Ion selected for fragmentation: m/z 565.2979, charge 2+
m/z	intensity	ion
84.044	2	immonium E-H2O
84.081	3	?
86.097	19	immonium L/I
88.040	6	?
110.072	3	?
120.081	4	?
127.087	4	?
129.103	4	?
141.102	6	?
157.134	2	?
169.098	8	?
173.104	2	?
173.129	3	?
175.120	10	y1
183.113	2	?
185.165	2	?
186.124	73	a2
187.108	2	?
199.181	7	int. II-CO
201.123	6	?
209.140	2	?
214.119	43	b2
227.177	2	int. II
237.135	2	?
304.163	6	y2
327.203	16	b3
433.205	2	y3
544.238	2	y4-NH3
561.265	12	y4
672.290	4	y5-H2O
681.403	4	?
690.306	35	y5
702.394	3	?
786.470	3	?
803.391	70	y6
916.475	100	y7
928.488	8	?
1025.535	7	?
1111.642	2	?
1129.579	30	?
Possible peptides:
#1 NVIIEQEER | firm, 99%
PTMs: none; Molecular formula: C47H80N14O18; Calculated mass: 1128.5775 Da; Precursor error: +3.3 ppm; Share of listed intensity explained: 77%; Cleavages seen: 7 of 8; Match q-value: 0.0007; Protein match: Zinc finger CCHC domain-containing protein 17 (ZCCHC17, Q9NP64); Residues: 102-110; Precursor neutral mass: 1128.581 Da

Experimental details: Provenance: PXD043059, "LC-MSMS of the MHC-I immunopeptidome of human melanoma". Origin (species): Homo sapiens. Conditions of this sample: extract: MHC class I immunoprecipitated peptides. Proteolytic digestion was not part of the sample preparation. Analysis was carried out on orbitrap.